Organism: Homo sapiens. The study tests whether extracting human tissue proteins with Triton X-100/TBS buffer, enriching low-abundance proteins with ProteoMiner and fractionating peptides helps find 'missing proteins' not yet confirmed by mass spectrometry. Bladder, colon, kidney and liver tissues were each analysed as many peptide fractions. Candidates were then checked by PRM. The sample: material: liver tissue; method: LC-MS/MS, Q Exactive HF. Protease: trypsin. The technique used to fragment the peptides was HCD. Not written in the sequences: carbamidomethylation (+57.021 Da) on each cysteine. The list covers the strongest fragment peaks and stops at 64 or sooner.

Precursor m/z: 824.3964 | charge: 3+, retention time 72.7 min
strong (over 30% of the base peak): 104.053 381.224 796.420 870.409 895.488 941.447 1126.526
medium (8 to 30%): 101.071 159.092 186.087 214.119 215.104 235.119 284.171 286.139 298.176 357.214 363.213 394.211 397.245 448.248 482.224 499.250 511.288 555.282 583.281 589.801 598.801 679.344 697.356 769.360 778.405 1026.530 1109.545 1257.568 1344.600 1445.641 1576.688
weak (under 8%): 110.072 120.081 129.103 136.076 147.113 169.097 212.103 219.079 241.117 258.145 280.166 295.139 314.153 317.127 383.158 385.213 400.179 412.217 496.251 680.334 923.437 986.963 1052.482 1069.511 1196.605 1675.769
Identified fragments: immonium Q at 101.071 | immonium M at 104.053 | immonium H at 110.072 | y1-H2O at 129.103 | y1 at 147.113 | immonium W at 159.092 | int GQ at 186.087 | int NP at 212.103 | int VN at 214.119 | b2 at 215.104 | int SM at 219.079 | int PH at 235.119 | a3 at 258.145 | int PTV-H2O at 280.166 | y2 at 284.171 | b3 at 286.139 | int PTV at 298.176 | int MGQ at 317.127 | a4 at 357.214 | y3-H2O at 363.213 | y3 at 381.224 | b4 at 385.213 | int PTVV at 397.245 | int VNPT at 412.217 | b5-NH3 at 482.224 | y4 at 496.251 | b5 at 499.250 | y5 at 583.281 | b7-H2O at 679.344 | b7 at 697.356 | y6 at 769.360 | b8-H2O at 778.405 | b8 at 796.420 | y7 at 870.409 | b9 at 895.488 | y8-H2O at 923.437 | y8 at 941.447 | y18++ at 986.963 | b10 at 1026.530 | y9-NH3 at 1052.482 | y9 at 1069.511 | y10 at 1126.526 | b12-H2O at 1196.605 | y11 at 1257.568 | y12 at 1344.600 | y13 at 1445.641 | y14 at 1576.688 | y15 at 1675.769
Best hit: VN[Deamidated]AVNPTVVMTSMGQATWSDPHK (0.99)
Modified residues: deamidation on N2 | Formula: C106H167N29O35S2 | Monoisotopic mass: 2470.1621 Da | Precursor error: +2.1 ppm | Protein: L-xylulose reductase (DCXR, Q7Z4W1) | Species: Homo sapiens | Observed mass: 2470.167 Da | Stretches of unproven order: V1-N2, P6-T7